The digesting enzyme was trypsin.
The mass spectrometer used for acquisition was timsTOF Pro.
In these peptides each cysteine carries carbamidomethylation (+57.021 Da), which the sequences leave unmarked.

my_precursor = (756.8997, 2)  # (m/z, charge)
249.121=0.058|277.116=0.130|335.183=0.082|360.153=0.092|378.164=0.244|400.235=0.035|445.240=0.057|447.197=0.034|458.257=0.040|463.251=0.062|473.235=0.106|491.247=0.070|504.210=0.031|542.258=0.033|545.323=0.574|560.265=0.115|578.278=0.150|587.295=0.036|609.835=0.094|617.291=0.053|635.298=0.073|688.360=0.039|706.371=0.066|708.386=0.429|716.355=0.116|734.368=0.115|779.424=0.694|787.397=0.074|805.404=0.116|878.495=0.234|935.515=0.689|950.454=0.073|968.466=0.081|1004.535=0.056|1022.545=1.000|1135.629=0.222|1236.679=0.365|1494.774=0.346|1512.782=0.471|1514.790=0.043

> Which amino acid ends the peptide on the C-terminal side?
Lysine, symbol K.

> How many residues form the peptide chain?
The peptide is 14 residues long.

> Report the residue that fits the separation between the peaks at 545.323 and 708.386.
Delta = 163.063; match: tyrosine (Y) (residue mass 163.063).

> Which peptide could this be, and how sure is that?
FETLSGVAYPITSK
Estimated probability: 0.99
Alternative assignments: n/a

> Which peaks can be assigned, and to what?
545.323: y5; 708.386: y6 +Y; 779.424: y7 +A; 878.495: y8 +V; 935.515: y9 +G; 1022.545: y10 +S; 1135.629: y11 +L; 1236.679: y12 +T; 277.116: b2 +FE; 378.164: b3 +T; 491.247: b4 +L; 578.278: b5 +S; 635.298: b6 +G; 734.368: b7 +V; 805.404: b8 +A; 968.466: b9 +Y; 1004.535: y10-H2O; 609.835: y12-H2O++; 360.153: b3-H2O; 473.235: b4-H2O; 560.265: b5-H2O; 617.291: b6-H2O; 716.355: b7-H2O; 787.397: b8-H2O; 950.454: b9-H2O; 249.121: a2; 463.251: a4; 706.371: a7; 1512.782: p; 445.240: internal AYPI

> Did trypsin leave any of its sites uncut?
The peptide contains none.

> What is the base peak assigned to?
m/z 1022.545 is identified as y10, representing the last 10 residues (SGVAYPITSK), charge 1+.

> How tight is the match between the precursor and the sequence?
Calculated m/z: 756.9009; error: -1.5 ppm.

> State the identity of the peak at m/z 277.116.
Identity of m/z 277.116: b2 - the first 2 residues (FE), charge 1+.